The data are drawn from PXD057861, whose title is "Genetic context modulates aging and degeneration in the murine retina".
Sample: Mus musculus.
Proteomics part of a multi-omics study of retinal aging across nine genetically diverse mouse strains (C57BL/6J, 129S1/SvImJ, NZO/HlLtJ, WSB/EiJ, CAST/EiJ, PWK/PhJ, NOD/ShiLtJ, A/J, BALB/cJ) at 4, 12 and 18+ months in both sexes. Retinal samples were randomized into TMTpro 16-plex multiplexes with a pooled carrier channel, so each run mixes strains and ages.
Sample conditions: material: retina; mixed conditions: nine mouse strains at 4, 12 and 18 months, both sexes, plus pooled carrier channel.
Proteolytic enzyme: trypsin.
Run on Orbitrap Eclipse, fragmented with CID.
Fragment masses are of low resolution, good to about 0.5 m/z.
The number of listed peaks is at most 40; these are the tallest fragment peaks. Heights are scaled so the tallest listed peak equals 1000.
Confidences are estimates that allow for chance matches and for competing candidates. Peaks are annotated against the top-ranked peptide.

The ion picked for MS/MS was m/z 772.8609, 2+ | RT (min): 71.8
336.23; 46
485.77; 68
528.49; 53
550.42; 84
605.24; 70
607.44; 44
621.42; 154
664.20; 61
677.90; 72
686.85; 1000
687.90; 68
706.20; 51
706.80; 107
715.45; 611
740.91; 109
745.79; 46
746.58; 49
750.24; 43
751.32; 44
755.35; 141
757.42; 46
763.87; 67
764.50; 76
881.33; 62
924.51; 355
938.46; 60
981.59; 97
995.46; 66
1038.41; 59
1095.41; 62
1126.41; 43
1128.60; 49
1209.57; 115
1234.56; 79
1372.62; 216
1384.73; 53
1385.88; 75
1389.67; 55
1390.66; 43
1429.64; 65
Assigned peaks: 336.23: y3; 621.42: y7; 881.33: y9; 938.46: y10; 995.46: y11; 1126.41: y12; 550.42: b2; 607.44: b3; 664.20: b4; 924.51: b6; 981.59: b7; 1038.41: b8; 1095.41: b9; 1209.57: b10; 1372.62: b11; 1429.64: b12; 763.87: precursor-H2O^2+
Candidate sequences:
1) (+304.21)-NMGGPYGGGNYGP [99%]
Mods: a TMTpro tag on the N-terminus
Calculated mass: 1543.7050 Da
Intensity explained: 35%
Bonds covered: 11 of 12
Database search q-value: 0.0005
From protein: Heterogeneous nuclear ribonucleoproteins A2/B1 (Hnrnpa2b1, O88569)
Residues: 326-338
Termini: one end was not made by the enzyme